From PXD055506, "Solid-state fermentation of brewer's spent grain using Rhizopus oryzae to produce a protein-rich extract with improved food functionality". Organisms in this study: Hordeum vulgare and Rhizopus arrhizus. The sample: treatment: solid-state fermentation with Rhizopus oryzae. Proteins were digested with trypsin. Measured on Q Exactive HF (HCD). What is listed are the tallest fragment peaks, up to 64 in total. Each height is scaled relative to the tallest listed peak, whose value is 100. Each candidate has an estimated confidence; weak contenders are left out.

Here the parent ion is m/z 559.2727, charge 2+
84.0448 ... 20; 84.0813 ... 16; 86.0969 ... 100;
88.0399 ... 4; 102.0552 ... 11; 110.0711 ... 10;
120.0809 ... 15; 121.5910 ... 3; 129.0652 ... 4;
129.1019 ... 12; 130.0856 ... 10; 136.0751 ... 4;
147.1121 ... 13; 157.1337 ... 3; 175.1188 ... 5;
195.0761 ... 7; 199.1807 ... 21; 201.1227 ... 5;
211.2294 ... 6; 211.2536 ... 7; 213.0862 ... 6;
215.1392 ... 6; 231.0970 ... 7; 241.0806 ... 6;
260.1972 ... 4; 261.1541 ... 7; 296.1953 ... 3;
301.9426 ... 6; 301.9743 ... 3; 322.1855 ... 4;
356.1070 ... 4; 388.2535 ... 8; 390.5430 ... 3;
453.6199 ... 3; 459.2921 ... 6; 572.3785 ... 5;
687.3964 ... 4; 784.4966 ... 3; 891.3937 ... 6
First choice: EEDGDLAGALK
P(correct): 0.99
Mods: none; Matched intensity: 63%; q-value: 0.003
Annotation:
147.1121,y1
260.1972,y2
388.2535,y4
459.2921,y5
572.3785,y6
687.3964,y7
129.1019,y1-H2O
130.0856,y1-NH3
241.0806,b2-H2O
356.1070,b3-H2O
102.0552,a1
231.0970,a2
129.0652,internal-AG
84.0448,E-H2O immonium
84.0813,K-NH3 immonium
86.0969,L/I immonium
88.0399,D immonium